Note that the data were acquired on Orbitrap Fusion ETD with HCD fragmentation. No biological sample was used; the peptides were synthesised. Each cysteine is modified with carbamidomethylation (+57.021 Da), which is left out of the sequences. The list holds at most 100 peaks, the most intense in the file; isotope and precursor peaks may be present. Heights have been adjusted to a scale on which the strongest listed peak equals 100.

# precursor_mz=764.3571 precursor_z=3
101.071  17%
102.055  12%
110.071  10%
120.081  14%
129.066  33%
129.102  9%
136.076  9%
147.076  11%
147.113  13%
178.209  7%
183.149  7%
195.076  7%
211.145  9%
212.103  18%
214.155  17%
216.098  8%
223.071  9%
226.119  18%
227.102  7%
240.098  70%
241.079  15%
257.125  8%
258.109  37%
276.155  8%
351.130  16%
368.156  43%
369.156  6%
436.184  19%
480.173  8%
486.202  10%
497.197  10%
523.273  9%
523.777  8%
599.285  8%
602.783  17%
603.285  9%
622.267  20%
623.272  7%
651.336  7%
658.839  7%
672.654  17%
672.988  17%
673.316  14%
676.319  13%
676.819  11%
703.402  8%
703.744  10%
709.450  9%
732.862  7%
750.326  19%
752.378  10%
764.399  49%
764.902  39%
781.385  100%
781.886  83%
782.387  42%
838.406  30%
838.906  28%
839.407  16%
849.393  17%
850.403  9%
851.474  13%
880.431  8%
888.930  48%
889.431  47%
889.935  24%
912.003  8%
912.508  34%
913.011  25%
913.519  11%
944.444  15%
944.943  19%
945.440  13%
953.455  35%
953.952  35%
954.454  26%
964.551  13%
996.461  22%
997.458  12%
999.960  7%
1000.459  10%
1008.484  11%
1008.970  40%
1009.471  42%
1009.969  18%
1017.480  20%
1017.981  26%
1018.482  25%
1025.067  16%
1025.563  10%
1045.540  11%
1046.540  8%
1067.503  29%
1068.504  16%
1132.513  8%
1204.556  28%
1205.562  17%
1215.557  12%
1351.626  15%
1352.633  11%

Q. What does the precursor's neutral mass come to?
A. It comes to 2290.049 Da, via (m/z − 1.00728) × 3.

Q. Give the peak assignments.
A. 147.11 y1 +K | 276.16 y2 +E | 436.18 y3 +C | 622.27 y4 +W | 750.33 y5 +Q | 849.39 y6 +V | 996.46 y7 +F | 1067.50 y8 +A | 1204.56 y9 +H | 602.78 y9^2 | 1351.63 y10 +F | 676.32 y10^2 | 732.86 y11^2 +L | 781.39 y12^2 +P | 838.41 y13^2 +N | 888.93 y14^2 +T | 953.46 y15^2 +E | 1017.48 y16^2 +Q | 258.11 b2 +EQ | 129.10 y1-H2O | 944.44 y15-H2O^2 | 1008.97 y16-NH3^2 | 240.10 b2-H2O | 241.08 b2-NH3 | 368.16 b3-H2O | 497.20 b4-H2O | 102.06 a1 | 183.15 int. PL-CO | 211.15 int. PL | 212.10 int. NP | 216.10 int. TN | 257.13 int. QQ | 101.07 immonium Q | 110.07 immonium H | 120.08 immonium F | 369.16 b3-H2O isotope | 603.29 y9^2 isotope | 623.27 y4 isotope | 676.82 y10^2 isotope | 781.89 y12^2 isotope | 782.39 y12^2 2nd isotope | 838.91 y13^2 isotope | 839.41 y13^2 2nd isotope | 850.40 y6 isotope | 889.43 y14^2 isotope | 889.94 y14^2 2nd isotope | 944.94 y15-H2O^2 isotope | 945.44 y15-H2O^2 2nd isotope | 953.95 y15^2 isotope | 954.45 y15^2 2nd isotope | 997.46 y7 isotope | 1009.47 y16-NH3^2 isotope | 1009.97 y16-NH3^2 2nd isotope | 1017.98 y16^2 isotope | 1018.48 y16^2 2nd isotope | 1068.50 y8 isotope | 1205.56 y9 isotope | 1352.63 y10 isotope

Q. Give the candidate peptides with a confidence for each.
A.
#1 EQQETNPLFHAFVQWCEK (secure)

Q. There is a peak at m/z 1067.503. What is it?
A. The peak at m/z 1067.503 is assigned to y8, which represents the last 8 residues (AFVQWCEK), charge 1+.

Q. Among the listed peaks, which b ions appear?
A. b2.